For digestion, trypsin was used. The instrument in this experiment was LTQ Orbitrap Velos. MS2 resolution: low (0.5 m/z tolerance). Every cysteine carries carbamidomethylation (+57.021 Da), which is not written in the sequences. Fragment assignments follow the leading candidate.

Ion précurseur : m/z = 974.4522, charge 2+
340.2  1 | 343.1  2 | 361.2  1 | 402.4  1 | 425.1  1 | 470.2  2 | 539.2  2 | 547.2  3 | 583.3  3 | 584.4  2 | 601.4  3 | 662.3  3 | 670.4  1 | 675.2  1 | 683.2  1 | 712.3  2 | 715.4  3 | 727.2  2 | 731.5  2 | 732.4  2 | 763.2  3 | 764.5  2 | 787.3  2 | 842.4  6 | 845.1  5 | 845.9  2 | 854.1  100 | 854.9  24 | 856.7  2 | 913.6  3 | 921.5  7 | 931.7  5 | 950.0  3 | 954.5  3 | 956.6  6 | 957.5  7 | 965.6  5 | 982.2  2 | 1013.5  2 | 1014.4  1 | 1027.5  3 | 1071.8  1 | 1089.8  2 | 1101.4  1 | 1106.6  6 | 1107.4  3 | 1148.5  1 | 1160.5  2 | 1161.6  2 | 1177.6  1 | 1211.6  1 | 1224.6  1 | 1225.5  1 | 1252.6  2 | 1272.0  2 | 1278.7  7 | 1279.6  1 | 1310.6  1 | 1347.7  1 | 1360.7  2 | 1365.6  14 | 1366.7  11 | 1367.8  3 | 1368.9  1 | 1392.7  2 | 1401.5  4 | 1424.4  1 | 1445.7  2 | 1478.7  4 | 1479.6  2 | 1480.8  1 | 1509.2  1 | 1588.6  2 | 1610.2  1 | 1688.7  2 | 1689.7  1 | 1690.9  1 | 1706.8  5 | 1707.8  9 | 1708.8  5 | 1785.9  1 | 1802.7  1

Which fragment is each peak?
547.2 = y5 | 662.3 = y6 | 763.2 = y7 | 921.5 = y9 | 1106.6 = y11 | 1278.7 = y13 | 1365.6 = y14 | 1478.7 = y15 | 1706.8 = y17 | 854.1 = y17(2+) | 583.3 = b5 | 842.4 = b8 | 1027.5 = b10 | 1401.5 = b14 | 1688.7 = y17-18 | 845.1 = y17-18(2+) | 965.6 = precursor-18(2+) | 584.4 = b5 isotope | 1107.4 = y11 isotope | 1279.6 = y13 isotope | 1366.7 = y14 isotope | 1479.6 = y15 isotope

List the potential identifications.
1) LQPMISGDGQGTTDGEVDK (confident, 99%)